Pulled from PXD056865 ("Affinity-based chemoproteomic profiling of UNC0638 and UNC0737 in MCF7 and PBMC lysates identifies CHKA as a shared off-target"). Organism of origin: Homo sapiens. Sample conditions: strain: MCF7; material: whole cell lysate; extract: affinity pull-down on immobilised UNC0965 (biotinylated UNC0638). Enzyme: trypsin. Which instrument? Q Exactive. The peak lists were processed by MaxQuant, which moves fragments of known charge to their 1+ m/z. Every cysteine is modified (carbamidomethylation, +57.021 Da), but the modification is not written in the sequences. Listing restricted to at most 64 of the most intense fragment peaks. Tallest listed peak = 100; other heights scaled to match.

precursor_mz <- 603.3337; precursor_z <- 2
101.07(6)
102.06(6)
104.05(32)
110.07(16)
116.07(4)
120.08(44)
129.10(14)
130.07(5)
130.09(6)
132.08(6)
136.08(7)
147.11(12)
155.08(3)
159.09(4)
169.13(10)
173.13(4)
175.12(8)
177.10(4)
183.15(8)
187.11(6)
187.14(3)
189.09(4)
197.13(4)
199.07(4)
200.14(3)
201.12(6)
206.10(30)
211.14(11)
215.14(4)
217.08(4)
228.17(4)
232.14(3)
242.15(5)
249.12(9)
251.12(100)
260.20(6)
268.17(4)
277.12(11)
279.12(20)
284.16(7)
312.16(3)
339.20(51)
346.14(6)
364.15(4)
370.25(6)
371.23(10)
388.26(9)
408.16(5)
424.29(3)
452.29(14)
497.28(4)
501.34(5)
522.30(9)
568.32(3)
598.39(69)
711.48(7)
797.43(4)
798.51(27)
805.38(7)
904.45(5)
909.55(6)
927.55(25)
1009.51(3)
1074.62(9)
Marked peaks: y1 +K = 147.11, y2 +I = 260.20, y3 +Q = 388.26, y4 +L = 501.34, y5 +P = 598.39, y6 +L = 711.48, y7 +S = 798.51, y8 +E = 927.55, y9 +F = 1074.62, b2 +MF = 279.12, b3 +E = 408.16, y1-H2O = 129.10, y1-NH3 = 130.09, y3-H2O = 370.25, y3-NH3 = 371.23, y8-H2O = 909.55, a2 = 251.12, int SL-CO = 173.13, int LP-CO = 183.15, int ES-CO = 189.09, int ES-H2O = 199.07, int SL = 201.12, int LP = 211.14, int ES = 217.08, int LQ = 242.15, int FE-CO = 249.12, int FE = 277.12, int PLQ = 339.20, int FES-H2O = 346.14, int FES = 364.15, int LPLQ = 452.29, imm Q = 101.07, imm E = 102.06, imm M = 104.05, imm F = 120.08
Peptide call: MFESLPLQIK (secure, 99%)
Monoisotopic mass: 1204.6526 Da; Precursor error: +0.2 ppm; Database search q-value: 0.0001; Protein match: Inositol polyphosphate 4-phosphatase type II (INPP4B, O15327); Residues: 725-734; Organism: Homo sapiens; Measured neutral mass: 1204.653 Da